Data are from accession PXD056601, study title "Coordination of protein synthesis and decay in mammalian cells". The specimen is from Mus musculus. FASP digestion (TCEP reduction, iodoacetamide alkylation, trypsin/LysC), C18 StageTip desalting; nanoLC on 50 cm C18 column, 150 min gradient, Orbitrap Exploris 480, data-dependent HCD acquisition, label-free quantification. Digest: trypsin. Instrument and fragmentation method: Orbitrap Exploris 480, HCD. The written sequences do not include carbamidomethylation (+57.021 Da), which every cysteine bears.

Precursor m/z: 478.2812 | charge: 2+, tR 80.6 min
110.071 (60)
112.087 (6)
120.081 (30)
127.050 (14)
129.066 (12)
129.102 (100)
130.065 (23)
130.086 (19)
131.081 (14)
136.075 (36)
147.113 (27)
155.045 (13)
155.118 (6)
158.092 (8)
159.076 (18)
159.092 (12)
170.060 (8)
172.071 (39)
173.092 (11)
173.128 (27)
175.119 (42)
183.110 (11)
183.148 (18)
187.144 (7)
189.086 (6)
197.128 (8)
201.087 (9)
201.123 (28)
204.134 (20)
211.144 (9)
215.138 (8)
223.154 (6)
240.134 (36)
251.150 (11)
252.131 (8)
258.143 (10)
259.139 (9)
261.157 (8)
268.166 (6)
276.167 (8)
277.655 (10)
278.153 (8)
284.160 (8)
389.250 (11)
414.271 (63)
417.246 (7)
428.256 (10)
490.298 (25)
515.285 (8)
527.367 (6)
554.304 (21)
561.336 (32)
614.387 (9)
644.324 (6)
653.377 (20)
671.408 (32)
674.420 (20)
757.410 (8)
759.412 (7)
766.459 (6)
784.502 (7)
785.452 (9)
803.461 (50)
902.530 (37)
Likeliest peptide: GNLGSLPLGK
ID confidence: 99%
Monoisotopic mass: 954.5498 Da
Mass error: -2.1 ppm
Bond coverage: 6 of 9
Protein: Triple functional domain protein (Trio, Q0KL02)
Position in protein: 2442-2451
Organism: Mus musculus
Stretches of unproven order: G1-N2, S5-L6, P7-L8
Explained peaks:
- y1, 147.113
- y2, 204.134
- y4, 414.271
- y6, 614.387
- y7, 671.408
- b2, 172.071
- y1-H2O, 129.102
- y1-NH3, 130.086
- b2-NH3, 155.045